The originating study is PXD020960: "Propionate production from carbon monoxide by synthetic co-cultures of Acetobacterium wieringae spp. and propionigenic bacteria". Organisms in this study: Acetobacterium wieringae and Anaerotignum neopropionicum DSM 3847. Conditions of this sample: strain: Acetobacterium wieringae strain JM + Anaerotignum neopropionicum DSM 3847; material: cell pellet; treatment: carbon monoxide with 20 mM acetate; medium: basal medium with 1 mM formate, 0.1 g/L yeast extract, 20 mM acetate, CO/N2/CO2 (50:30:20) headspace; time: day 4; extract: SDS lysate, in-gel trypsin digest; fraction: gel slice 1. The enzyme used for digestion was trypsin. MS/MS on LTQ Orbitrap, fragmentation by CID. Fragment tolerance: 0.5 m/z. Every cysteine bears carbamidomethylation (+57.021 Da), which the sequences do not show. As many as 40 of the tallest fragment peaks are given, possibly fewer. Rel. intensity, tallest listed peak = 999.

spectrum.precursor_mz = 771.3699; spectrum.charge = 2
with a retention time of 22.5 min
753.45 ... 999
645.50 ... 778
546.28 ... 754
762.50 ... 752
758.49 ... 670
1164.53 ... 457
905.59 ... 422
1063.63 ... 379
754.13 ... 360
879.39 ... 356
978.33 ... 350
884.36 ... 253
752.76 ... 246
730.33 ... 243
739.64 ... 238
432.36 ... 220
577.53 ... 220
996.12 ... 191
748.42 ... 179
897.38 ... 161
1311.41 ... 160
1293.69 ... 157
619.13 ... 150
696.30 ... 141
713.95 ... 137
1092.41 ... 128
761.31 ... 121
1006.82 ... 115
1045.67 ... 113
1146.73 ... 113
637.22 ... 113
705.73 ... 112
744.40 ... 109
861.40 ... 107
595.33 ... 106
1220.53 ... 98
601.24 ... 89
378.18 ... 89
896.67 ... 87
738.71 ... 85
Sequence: M(ox)TETGTFIVNGAER
Estimated probability: 0.99
Chemical formula: C64H104N18O24S
Precursor error: +3.9 ppm
Bond coverage: 9 of 13
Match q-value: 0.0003
From protein: DNA-directed RNA polymerase subunit beta (rpoB, A0A1F2PEM3)
Observed mass: 1540.725 Da
Peak assignments: 432.36 = y4; 546.28 = y5; 645.50 = y6; 758.49 = y7; 905.59 = y8; 1006.82 = y9; 1063.63 = y10; 1164.53 = y11; 1293.69 = y12; 378.18 = b3; 637.22 = b6; 897.38 = b8; 1045.67 = y10-H2O; 1146.73 = y11-H2O; 619.13 = b6-H2O; 879.39 = b8-H2O; 1092.41 = b10-H2O; 1220.53 = b12-H2O; 762.50 = p-H2O^2+